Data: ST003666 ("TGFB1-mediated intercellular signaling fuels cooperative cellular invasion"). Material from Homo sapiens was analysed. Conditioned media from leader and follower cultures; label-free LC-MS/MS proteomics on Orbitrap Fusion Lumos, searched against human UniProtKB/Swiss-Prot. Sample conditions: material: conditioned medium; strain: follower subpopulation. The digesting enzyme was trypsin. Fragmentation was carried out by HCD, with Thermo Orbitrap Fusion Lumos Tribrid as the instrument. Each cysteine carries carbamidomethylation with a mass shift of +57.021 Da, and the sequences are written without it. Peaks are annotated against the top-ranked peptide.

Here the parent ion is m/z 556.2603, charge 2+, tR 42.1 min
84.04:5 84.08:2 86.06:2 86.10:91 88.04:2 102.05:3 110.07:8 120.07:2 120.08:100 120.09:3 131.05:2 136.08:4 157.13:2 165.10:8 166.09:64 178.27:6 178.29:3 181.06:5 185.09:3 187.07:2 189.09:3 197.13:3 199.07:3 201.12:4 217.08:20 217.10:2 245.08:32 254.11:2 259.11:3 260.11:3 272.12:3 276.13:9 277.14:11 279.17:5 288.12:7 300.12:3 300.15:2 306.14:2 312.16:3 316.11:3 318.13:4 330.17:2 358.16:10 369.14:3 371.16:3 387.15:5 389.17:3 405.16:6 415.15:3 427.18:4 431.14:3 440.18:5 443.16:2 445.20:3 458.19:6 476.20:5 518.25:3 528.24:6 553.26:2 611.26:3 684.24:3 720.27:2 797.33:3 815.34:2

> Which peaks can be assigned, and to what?
166.09,y1 +F
279.17,y2 +I
245.08,b2 +DE
358.16,b3 +I
445.20,b4 +S
427.18,b4-H2O
815.34,b8-H2O
88.04,a1
217.08,a2
330.17,a3
187.07,int DA
189.09,int ST
201.12,int IS
288.12,int TDA
300.12,int TTD-H2O
300.15,int DAI
318.13,int TTD
389.17,int TTDA
405.16,int STTD
84.04,E-H2O immonium
86.10,L/I immonium
102.05,E immonium
120.08,F immonium

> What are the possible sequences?
DEISTTDAIF, probability 98%

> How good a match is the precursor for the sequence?
That is an error of -1.8 ppm, since the calculated m/z is 556.2613.